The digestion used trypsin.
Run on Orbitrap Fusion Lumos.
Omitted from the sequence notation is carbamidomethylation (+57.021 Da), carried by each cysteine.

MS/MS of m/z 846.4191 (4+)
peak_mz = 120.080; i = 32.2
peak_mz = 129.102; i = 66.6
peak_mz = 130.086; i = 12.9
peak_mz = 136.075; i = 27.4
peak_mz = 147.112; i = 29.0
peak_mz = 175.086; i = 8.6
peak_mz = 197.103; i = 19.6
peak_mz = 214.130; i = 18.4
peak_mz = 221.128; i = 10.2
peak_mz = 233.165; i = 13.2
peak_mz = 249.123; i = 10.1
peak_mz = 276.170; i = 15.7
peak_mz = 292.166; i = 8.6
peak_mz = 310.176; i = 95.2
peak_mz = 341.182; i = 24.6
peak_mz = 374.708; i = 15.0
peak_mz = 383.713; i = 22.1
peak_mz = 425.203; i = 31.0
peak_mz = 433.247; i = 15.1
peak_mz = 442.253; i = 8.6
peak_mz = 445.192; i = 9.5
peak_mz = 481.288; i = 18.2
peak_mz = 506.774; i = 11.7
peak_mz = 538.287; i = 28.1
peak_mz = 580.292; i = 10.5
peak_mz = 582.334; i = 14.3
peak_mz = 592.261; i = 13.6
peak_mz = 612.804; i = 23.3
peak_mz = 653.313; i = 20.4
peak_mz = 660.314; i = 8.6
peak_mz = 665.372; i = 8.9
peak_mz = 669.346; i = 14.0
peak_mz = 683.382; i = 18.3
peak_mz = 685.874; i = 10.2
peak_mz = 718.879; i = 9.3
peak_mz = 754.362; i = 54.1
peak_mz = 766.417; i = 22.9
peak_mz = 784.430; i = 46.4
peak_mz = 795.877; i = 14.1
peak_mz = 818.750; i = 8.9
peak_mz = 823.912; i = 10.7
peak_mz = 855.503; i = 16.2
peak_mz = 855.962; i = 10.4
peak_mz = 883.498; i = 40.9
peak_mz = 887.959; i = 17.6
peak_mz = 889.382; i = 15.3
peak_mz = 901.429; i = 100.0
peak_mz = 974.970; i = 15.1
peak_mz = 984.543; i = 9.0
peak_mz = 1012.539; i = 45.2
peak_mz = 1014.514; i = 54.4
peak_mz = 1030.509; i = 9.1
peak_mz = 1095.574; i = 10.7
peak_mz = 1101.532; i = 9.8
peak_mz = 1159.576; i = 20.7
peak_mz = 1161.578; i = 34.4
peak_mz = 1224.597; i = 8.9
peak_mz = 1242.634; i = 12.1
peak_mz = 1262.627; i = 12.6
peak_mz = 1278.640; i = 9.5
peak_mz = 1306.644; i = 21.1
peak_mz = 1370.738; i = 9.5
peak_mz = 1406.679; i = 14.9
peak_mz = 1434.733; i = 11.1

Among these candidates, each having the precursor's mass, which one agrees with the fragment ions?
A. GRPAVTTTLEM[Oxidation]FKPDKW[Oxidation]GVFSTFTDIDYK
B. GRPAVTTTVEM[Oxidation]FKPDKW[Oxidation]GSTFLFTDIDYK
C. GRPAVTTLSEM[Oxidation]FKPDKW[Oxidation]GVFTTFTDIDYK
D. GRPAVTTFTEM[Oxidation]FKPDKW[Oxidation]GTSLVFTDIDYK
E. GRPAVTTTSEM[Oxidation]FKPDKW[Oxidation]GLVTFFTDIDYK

B, which is GRPAVTTTVEM[Oxidation]FKPDKW[Oxidation]GSTFLFTDIDYK. The number of matched b and y ions is 12 for A, 27 for B, 23 for C, 11 for D and 12 for E.

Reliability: 90%
What each peak is: 901.429 y7 | 310.176 y2 | 129.102 y1-H2O | 1014.514 y8 | 754.362 y6 | 784.430 b8 | 1012.539 b10 | 883.498 b9 | 1161.578 y9 | 120.080 Imm-F | 425.203 y3 | 147.112 y1 | 538.287 y4 | 136.075 Imm-Y | 341.182 int KPD | 766.417 b8-H2O | 383.713 b8-H2O(2+) | 1306.644 b12 | 1159.576 b11 | 653.313 y5 | 197.103 b2-NH3 | 214.130 b2 | 683.382 b7 | 481.288 b5 | 887.959 b16(2+) | 855.503 a9 | 276.170 int FK | 974.970 y16(2+) | 433.247 b9-H2O(2+) | 1406.679 y12 | 582.334 b6 | 795.877 y13-H2O(2+) | 130.086 y1-NH3 | 1262.627 y10 | 506.774 b10(2+) | 1434.733 b13 | 1095.574 b11-CH4SO | 823.912 b15(2+) | 580.292 b11(2+) | 221.128 int TF-CO | 249.123 int TF | 445.192 int TDID | 1370.738 b13-CH4SO | 1030.509 y17-NH3(2+) | 984.543 a10 | 665.372 b7-H2O | 442.253 b9(2+) | 292.166 y2-H2O